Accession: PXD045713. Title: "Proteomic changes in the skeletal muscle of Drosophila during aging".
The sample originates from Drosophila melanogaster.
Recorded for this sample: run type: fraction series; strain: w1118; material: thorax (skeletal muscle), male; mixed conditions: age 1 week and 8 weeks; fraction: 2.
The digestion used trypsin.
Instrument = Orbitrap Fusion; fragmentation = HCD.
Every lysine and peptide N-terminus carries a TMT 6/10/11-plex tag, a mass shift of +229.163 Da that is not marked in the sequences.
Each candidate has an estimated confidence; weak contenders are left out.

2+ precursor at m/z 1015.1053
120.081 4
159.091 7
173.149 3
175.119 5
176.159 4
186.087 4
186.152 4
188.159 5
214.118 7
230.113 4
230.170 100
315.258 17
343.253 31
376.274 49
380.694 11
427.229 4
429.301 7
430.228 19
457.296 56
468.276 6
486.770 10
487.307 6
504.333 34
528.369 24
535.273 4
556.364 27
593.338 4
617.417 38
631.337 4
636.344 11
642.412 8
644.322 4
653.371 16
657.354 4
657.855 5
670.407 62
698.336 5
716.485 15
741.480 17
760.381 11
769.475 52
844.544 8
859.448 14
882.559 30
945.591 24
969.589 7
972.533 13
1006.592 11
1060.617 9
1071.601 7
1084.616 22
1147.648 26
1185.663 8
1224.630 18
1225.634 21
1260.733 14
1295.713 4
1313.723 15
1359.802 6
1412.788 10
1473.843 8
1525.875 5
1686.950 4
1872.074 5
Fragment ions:
214.118,internal NV
230.113,internal TQ
230.170,whole tag
315.258,a1
343.253,b1
376.274,y1
427.229,internal NVNV
429.301,a2
457.296,b2
487.307,y2-NH3
504.333,y2
528.369,a3
556.364,b3
617.417,y3
642.412,a4
670.407,b4
716.485,y4
741.480,a5
769.475,b5
844.544,y5
882.559,b6
945.591,y6
969.589,b7
1006.592,precursor-NH3^2
1060.617,y7
1084.616,b8
1147.648,y8
1185.663,b9
1260.733,y9
1295.713,b10-H2O
1313.723,b10
1359.802,y10
1412.788,b11
1473.843,y11
1525.875,b12
1686.950,y13
Leading candidate: LNVNVISDTQVLQK
Reliability: 0.99
Modified residues: only the fixed ones
Theoretical neutral mass: 2028.1985 Da
Precursor mass error: -1.2 ppm
Intensity explained: 77%
Cleavages seen: 13 of 13
Protein: Dipeptidase B, isoform A (Dip-B, Q9VFQ9)
Protein's organism: Drosophila melanogaster
Order taken from the database: none